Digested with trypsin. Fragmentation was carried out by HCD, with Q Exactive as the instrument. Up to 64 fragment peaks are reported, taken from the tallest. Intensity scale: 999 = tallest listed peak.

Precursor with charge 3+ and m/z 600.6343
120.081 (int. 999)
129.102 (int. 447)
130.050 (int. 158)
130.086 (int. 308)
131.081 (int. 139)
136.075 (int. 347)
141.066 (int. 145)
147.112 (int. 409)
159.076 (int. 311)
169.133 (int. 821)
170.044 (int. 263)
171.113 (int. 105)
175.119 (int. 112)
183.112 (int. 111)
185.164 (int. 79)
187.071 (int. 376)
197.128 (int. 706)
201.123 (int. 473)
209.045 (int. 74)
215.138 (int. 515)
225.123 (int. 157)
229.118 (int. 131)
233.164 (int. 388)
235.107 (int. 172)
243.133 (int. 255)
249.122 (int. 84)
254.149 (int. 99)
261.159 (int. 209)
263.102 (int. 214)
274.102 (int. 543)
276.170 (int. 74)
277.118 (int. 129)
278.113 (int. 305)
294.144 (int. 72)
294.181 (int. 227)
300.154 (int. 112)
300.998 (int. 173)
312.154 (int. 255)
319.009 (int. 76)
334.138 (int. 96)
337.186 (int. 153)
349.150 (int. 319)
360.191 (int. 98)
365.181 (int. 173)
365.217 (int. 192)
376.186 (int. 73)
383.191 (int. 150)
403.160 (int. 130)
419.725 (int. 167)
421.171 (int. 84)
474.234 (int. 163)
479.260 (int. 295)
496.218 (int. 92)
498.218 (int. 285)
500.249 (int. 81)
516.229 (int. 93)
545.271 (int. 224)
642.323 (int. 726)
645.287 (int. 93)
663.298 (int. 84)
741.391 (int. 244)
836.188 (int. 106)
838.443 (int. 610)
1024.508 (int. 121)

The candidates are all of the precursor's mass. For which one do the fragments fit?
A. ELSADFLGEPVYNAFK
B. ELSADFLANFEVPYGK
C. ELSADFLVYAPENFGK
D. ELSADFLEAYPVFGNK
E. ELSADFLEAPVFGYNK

Best fit: A
Matched b and y fragment ions: 13 for A, 5 for B, 5 for C, 7 for D and 7 for E.

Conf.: confident
Matched peaks:
* 147.112 = y1
* 294.181 = y2
* 365.217 = y3
* 183.112 = y3++
* 479.260 = y4
* 642.323 = y5
* 741.391 = y6
* 838.443 = y7
* 419.725 = y7++
* 1024.508 = y9
* 243.133 = b2
* 516.229 = b5
* 663.298 = b6
* 129.102 = y1-H2O
* 130.086 = y1-NH3
* 276.170 = y2-H2O
* 225.123 = b2-H2O
* 312.154 = b3-H2O
* 383.191 = b4-H2O
* 498.218 = b5-H2O
* 645.287 = b6-H2O
* 215.138 = a2
* 131.081 = int. SA-CO
* 141.066 = int. SA-H2O
* 159.076 = int. SA
* 169.133 = int. PV-CO
* 171.113 = int. LG
* 187.071 = int. AD
* 197.128 = int. PV
* 201.123 = int. LS
* 233.164 = int. FL-CO
* 235.107 = int. DF-CO
* 261.159 = int. FL
* 263.102 = int. DF
* 274.102 = int. SAD
* 278.113 = int. YN
* 300.154 = int. LGE
* 334.138 = int. ADF
* 349.150 = int. YNA
* 360.191 = int. PVY
* 376.186 = int. DFL
* 421.171 = int. SADF
* 474.234 = int. PVYN
* 496.218 = int. YNAF
* 545.271 = int. PVYNA
* 120.081 = imm F
* 136.075 = imm Y